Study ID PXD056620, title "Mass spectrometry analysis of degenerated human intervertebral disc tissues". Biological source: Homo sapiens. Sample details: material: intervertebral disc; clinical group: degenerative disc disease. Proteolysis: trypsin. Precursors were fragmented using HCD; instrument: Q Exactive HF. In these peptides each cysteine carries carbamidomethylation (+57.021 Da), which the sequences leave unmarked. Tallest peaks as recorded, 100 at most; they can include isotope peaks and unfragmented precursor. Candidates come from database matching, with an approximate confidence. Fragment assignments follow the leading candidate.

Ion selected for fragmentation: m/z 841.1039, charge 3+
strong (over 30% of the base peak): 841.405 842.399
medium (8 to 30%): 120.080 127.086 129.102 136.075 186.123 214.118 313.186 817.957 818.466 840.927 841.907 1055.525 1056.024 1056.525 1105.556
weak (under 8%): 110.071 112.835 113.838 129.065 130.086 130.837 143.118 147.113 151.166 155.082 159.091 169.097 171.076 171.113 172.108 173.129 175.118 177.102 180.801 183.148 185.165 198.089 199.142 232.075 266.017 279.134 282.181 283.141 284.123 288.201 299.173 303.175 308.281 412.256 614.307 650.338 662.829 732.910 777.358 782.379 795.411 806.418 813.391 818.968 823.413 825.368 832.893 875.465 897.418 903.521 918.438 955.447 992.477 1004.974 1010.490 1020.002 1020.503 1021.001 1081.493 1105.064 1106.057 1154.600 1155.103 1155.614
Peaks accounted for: 817.957 is y14++ | 818.466 is y14++ isotope | 214.118 is b2 | 120.080 is imm. F | 186.123 is a2 | 313.186 is b3 | 1055.525 is y18++ | 1056.525 is y18++ 2nd isotope | 1056.024 is y18++ isotope | 1105.064 is y19++ | 1020.002 is y17++ | 1155.103 is y20++ isotope | 875.465 is y15++ | 110.071 is imm. H | 1020.503 is y17++ isotope | 903.521 is y7 | 1154.600 is y20++ | 818.968 is y14++ 2nd isotope | 412.256 is b4 | 1021.001 is y17++ 2nd isotope | 1155.614 is y20++ 2nd isotope | 732.910 is y12++
Peptide call: NVVVACEN[+0.9840]GLPVHLDQSIFRRP (very likely)
Formula: C110H177N33O33S; Precursor mass error: -0.3 ppm; Cleavages seen: 8 of 21; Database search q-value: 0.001; Species: Homo sapiens; Measured neutral mass: 2520.290 Da; Residues whose order the peaks leave open: N1-V2, C6-E7, G9-L10, P11-D15, Q16-P22